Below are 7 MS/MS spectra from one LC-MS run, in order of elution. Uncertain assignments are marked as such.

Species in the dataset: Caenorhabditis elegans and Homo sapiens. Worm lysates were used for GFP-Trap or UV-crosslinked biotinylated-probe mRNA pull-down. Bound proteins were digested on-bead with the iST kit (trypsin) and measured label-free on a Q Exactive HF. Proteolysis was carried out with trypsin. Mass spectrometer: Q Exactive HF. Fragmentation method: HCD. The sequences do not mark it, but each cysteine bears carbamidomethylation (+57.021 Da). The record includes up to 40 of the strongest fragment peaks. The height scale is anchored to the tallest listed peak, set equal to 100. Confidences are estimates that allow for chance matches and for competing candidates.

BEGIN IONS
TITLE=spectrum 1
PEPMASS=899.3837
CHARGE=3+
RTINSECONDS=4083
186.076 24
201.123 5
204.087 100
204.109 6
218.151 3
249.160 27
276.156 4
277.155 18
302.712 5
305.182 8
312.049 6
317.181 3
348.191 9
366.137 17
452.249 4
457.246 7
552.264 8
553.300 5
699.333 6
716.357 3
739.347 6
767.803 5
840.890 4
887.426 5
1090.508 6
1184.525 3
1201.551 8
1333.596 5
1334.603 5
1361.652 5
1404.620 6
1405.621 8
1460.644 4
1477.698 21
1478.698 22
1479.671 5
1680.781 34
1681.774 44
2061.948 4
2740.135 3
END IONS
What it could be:
#1 IYADQGN(+1216.42)YTFSAK selected as M+2 [high, 90%]
Chemical formula: C113H172N18O57
Observed mass: 2695.129 Da (M+2 peak)
Fragment matches: 186.076: ox HexNAc-H2O, 201.123: y2-NH3+, 204.087: ox HexNAc, 218.151: y2+, 249.160: a2+, 277.155: b2+, 305.182: y3+, 348.191: b3+, 366.137: ox HexHexNAc, 452.249: y4+, 553.300: y5+, 699.333: y6-NH3+, 716.357: y6+, 739.347: Y0++, 840.890: Y1++, 887.426: y8+, 1184.525: y11-NH3+, 1201.551: y11+, 1477.698: Y0+, 1478.698: Y0+ 13C, 1680.781: Y1+, 1681.774: Y1+ 13C

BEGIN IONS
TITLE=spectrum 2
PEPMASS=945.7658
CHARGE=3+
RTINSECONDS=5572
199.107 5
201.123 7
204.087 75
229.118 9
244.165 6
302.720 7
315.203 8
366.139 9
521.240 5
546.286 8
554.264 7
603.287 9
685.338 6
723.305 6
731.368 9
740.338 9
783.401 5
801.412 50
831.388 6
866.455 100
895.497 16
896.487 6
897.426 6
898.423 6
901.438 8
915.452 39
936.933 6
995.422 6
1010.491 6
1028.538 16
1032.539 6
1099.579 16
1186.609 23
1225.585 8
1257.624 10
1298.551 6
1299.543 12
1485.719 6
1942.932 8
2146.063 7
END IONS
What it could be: unassigned
Observed mass: 2834.276 Da

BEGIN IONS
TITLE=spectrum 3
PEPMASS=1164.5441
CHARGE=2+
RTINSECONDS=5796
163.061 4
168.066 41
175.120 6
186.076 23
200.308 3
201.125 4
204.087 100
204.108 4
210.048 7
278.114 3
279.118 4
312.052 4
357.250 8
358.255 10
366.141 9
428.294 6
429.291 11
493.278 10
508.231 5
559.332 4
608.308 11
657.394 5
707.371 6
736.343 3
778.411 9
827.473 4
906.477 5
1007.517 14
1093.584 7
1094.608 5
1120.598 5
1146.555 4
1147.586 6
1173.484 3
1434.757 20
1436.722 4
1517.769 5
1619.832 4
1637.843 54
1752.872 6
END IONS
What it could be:
#1 ISN(+892.32)ITQAVDFAQK selected as M+1 [high, 90%]
Chemical formula: C97H159N19O46
Protein: Laminin subunit beta-1 (lam-1, O44565)
Position in protein: 1286-1298
Organism: Caenorhabditis elegans
Observed mass: 2327.074 Da (M+1 peak)
Fragment matches: 168.066: ox HexNAc-2H2O, 186.076: ox HexNAc-H2O, 201.125: b2+, 204.087: ox HexNAc, 366.141: ox HexHexNAc, 493.278: y4+, 608.308: y5+, 707.371: y6+, 778.411: y7+, 827.473: b8+, 906.477: y8+, 1007.517: y9+, 1120.598: y10+, 1434.757: Y0+, 1637.843: Y1+

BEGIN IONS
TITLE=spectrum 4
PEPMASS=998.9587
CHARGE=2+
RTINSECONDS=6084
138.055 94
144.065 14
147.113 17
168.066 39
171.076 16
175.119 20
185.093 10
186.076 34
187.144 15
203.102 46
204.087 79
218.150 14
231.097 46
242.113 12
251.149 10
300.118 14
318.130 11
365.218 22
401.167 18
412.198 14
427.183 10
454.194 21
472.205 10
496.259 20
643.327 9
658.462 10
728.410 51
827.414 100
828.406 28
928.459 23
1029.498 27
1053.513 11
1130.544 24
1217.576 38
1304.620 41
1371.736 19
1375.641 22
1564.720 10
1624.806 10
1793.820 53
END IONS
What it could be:
#1 TESTASSTTTPSFMFAK + O-linked sugar of composition HexNAc1 (+203.079 Da) (site open) [high, 90%]
Observed mass: 1995.903 Da
Fragment matches: 138.055: ox HexNAc fragment, 144.065: ox HexNAc fragment, 147.113: y1+, 168.066: ox HexNAc-2H2O, 185.093: internal PS, 186.076: ox HexNAc-H2O, 203.102: a2+, 204.087: ox HexNAc, 218.150: y2+, 231.097: b2+, 300.118: b3-H2O+, 318.130: b3+, 365.218: y3+, 401.167: b4-H2O+, 472.205: b5-H2O+, 496.259: y4+, 643.327: y5+, 827.414: y7+, 928.459: y8+, 1029.498: y9+, 1130.544: y10+, 1217.576: y11+, 1304.620: y12+, 1375.641: y13+, 1793.820: Y0+

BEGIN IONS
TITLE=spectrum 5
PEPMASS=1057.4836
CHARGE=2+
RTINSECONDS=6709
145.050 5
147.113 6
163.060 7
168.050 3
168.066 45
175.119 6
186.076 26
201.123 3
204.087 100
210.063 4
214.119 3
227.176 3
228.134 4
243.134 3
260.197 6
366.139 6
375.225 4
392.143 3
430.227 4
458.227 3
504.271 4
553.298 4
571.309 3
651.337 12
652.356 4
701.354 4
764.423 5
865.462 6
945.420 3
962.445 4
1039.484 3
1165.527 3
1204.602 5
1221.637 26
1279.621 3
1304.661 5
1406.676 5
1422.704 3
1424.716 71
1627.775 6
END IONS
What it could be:
#1 LN(+892.32)ETIFEDLK [high, 90%]
Chemical formula: C89H144N14O44
Protein: Laminin subunit alpha lam-3 (lam-3, G5ECE3)
Position in protein: 1874-1883
Organism: Caenorhabditis elegans
Observed mass: 2112.953 Da
Fragment matches: 147.113: y1+, 168.066: ox HexNAc-2H2O, 186.076: ox HexNAc-H2O, 204.087: ox HexNAc, 228.134: b2+, 260.197: y2+, 366.139: ox HexHexNAc, 375.225: y3+, 458.227: b4+, 504.271: y4+, 553.298: b5-H2O+, 571.309: b5+, 651.337: y5+, 701.354: b6-NH3+, 764.423: y6+, 865.462: y7+, 945.420: b8-NH3+, 962.445: b8+, 1221.637: Y0+, 1424.716: Y1+

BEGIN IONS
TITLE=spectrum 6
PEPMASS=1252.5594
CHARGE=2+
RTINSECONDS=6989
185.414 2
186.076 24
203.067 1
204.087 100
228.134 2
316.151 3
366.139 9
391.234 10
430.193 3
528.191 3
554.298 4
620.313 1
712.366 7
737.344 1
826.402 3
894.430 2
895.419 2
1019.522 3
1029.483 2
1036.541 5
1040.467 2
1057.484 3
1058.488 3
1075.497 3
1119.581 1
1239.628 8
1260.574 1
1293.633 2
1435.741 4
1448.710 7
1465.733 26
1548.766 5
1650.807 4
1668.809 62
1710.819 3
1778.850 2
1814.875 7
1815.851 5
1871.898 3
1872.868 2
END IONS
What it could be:
#1 SDLNPLN(+1038.38)GTYPFK [high, 90%]
Chemical formula: C107H166N18O50
Protein: Putative phospholipase B-like 1 (Y37D8A.2, Q9XWV2)
Position in protein: 467-479
Organism: Caenorhabditis elegans
Observed mass: 2503.104 Da
Fragment matches: 186.076: ox HexNAc-H2O, 203.067: b2+, 204.087: ox HexNAc, 228.134: internal LN, 316.151: b3+, 366.139: ox HexHexNAc, 391.234: y3+, 430.193: b4+, 528.191: ox Hex2HexNAc, 554.298: y4+, 712.366: y6+, 737.344: b7-NH3+, 826.402: y7+, 894.430: b9-H2O+, 895.419: b9-NH3+, 1019.522: y9-NH3+, 1036.541: y9+, 1058.488: b10-NH3+, 1075.497: b10+, 1465.733: Y0+, 1668.809: Y1+, 1814.875: Y1+Fuc+, 1871.898: Y2+

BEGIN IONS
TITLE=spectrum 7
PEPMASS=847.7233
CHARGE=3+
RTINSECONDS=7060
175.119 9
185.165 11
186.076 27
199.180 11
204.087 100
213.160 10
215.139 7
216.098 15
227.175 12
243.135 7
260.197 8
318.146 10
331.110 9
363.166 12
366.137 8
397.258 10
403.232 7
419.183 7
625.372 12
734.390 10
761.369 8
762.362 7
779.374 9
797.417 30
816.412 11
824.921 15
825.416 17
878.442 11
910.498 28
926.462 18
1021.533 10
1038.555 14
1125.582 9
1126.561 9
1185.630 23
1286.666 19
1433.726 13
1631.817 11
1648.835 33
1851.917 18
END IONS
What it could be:
#1 TN(+892.32)FTFQLGDVEHIK [high, 90%]
Chemical formula: C109H169N21O48
Observed mass: 2540.148 Da
Fragment matches: 186.076: ox HexNAc-H2O, 204.087: ox HexNAc, 216.098: b2+, 260.197: y2+, 363.166: b3+, 366.137: ox HexHexNAc, 397.258: y3+, 625.372: y5+, 797.417: y7+, 824.921: Y0++, 825.416: Y0++ 13C, 910.498: y8+, 926.462: Y1++, 1021.533: y9-NH3+, 1038.555: y9+, 1185.630: y10+, 1286.666: y11+, 1433.726: y12+, 1648.835: Y0+, 1851.917: Y1+